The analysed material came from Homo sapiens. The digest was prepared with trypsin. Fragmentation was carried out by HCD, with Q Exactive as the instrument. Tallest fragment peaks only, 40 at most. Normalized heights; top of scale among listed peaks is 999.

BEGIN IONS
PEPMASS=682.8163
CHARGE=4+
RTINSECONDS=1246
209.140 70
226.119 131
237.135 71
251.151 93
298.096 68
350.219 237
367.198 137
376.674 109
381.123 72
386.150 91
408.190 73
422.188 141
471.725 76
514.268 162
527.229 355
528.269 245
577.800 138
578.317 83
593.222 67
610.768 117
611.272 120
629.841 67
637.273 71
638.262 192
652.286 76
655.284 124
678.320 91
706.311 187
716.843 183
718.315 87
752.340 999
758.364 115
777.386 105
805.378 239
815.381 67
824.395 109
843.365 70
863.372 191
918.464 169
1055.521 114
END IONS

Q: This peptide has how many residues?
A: The peptide has 23 residues.

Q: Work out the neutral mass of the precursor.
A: 2727.236 Da. Working: subtract the proton mass 1.00728 from the m/z, then multiply by 4.

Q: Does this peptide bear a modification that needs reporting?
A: Yes, the peptide has carbamidomethylation on C4 and carbamidomethylation on C20.

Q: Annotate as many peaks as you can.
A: int. HV-CO (209.140), int. QP (226.119), int. HV (237.135), int. LH (251.151), int. HC(+57.02) (298.096), b3 (350.219), y3 (367.198), y6++ (376.674), int. C(+57.02)GY (381.123), int. PQC(+57.02) (386.150), y4 (527.229), b9++ (528.269), b10++ (577.800), y5-NH3 (638.262), y5 (655.284), precursor-H2O++++ (678.320), b12++ (716.843), y6 (752.340), b13-H2O++ (758.364), a7 (777.386), b7 (805.378), b14-H2O++ (815.381), b14++ (824.395), y7-NH3 (863.372), b8 (918.464), b9 (1055.521)

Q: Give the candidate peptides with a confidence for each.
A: VLHC(+57.02)TGHIHVYDTNSNQPQC(+57.02)GYK, near certain, 99%

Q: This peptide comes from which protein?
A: Hypoxia-inducible factor 1-alpha (HIF1A, Q16665), residues 191 to 213.

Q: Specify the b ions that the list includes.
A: b3, b7, b8, b9, b10, b12 and b14.